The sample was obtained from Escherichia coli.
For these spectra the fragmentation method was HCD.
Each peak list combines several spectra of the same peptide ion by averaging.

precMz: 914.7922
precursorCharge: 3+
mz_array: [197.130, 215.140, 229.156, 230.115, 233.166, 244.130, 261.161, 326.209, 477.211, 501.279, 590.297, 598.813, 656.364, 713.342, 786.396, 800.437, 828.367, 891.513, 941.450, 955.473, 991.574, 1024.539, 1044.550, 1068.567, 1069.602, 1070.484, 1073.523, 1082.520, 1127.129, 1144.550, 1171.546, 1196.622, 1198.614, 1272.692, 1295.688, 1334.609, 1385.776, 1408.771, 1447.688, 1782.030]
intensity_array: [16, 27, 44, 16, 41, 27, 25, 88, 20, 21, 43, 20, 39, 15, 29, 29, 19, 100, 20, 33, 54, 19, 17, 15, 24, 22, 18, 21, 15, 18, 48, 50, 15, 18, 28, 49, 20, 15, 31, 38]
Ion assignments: b(12)-NH3²⁺ (590.297); b(12)²⁺ (598.813); b(6) (656.364); y(6) (713.342); y(7) (828.367); y(8) (941.450); b(9) (955.473); b(10) (1068.567); y(9) (1070.484); y(10) (1171.546); b(12) (1196.622); b(13) (1295.688); y(11) (1334.609); b(14) (1408.771); y(12) (1447.688)
Best candidate: KGDIEIPSDLAGVLYTELDEHGGWK
Posterior probability: 90%
Monoisotopic mass: 2741.3548 Da
Backbone bonds with an ion: 11 of 24
From protein: Uncharacterized protein YuaY (yuaY, Q9JMR6)
Protein positions: 253-277
Taxon: Escherichia coli